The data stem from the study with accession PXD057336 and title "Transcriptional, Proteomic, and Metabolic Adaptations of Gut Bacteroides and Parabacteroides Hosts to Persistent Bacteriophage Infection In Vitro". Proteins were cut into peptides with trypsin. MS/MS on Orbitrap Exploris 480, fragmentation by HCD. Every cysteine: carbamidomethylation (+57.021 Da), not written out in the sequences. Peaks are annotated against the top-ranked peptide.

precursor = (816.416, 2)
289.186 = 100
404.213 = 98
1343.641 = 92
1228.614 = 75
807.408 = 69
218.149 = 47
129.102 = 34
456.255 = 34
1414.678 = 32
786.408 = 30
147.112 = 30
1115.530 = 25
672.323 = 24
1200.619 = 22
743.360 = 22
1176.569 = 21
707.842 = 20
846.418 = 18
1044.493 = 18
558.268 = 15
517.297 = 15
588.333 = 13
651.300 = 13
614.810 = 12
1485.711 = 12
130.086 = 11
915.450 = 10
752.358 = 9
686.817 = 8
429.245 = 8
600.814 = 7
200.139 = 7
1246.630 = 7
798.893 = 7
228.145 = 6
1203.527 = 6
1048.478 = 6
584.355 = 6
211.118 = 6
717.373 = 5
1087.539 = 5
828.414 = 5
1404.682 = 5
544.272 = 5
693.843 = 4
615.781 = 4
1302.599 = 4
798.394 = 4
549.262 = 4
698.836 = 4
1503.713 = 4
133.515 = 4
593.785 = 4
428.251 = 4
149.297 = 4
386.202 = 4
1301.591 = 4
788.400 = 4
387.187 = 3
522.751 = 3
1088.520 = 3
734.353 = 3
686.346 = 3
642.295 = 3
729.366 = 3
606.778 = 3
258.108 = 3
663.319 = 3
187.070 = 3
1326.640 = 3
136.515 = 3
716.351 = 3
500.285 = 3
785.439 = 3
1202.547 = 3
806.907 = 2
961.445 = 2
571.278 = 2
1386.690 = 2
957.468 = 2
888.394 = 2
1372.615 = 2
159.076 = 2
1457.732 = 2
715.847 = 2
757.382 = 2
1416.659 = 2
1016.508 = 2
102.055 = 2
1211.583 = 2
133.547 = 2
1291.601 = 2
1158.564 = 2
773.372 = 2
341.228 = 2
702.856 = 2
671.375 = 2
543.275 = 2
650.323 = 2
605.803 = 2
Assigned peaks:
289.186: y(3)
404.213: y(4)
1343.641: b(12)
1228.614: b(11)
807.408: precursor-H2O++
218.149: y(2)
129.102: y(1)-H2O
456.255: b(4)
1414.678: b(13)
786.408: b(7)
147.112: y(1)
1115.530: b(10)
672.323: b(12)++
1200.619: a(11)
743.360: b(14)++
1176.569: y(11)
707.842: b(13)++
846.418: y(8)
1044.493: b(9)
558.268: b(10)++
517.297: y(5)
588.333: y(6)
614.810: b(11)++
1485.711: b(14)
130.086: y(1)-NH3
915.450: b(8)
200.139: y(2)-H2O
228.145: b(2)
1048.478: y(10)
584.355: b(5)
211.118: b(2)-NH3
717.373: y(7)
1087.539: a(10)
828.414: y(8)-H2O
1404.682: y(13)
693.843: y(13)-H2O++
549.262: b(10)-H2O++
698.836: b(13)-H2O++
386.202: y(4)-H2O
387.187: y(4)-NH3
522.751: b(9)++
734.353: b(14)-H2O++
258.108: internal N(+0.98)AA
663.319: b(12)-H2O++
187.070: internal N(+0.98)A
961.445: y(9)
1386.690: a(13)
159.076: internal N(+0.98)A-CO
102.055: imm E
1211.583: b(11)-NH3
1291.601: y(12)
1158.564: y(11)-H2O
341.228: b(3)
671.375: b(6)
605.803: b(11)-H2O++
Best candidate: ARLDKSDEEAIN(+0.98)AAK (0.99)
Mods: deamidation on N12
Theoretical neutral mass: 1630.8162 Da
Share of listed intensity explained: 85%
Bonds covered: 13 of 14
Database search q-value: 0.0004
Neutral mass: 1630.817 Da